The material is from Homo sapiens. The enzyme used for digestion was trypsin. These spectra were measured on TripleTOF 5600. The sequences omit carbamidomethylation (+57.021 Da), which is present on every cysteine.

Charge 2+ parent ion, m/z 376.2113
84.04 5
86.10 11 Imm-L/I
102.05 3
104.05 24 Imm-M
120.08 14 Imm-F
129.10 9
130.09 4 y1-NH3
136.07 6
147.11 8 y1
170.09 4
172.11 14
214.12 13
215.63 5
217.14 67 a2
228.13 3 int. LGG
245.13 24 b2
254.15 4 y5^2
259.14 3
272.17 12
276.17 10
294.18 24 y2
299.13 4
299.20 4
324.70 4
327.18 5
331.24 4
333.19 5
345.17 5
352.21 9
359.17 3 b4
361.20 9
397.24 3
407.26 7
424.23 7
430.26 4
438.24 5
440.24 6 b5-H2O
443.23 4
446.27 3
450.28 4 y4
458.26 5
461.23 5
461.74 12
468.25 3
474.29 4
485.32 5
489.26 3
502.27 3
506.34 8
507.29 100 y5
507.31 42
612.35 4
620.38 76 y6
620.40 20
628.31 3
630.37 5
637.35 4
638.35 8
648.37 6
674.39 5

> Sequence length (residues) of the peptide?
Residues: 7.

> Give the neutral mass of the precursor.
That works out to 750.408 Da: (m/z − 1.00728) × 2.

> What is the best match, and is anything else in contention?
* MLGGVFK | very strong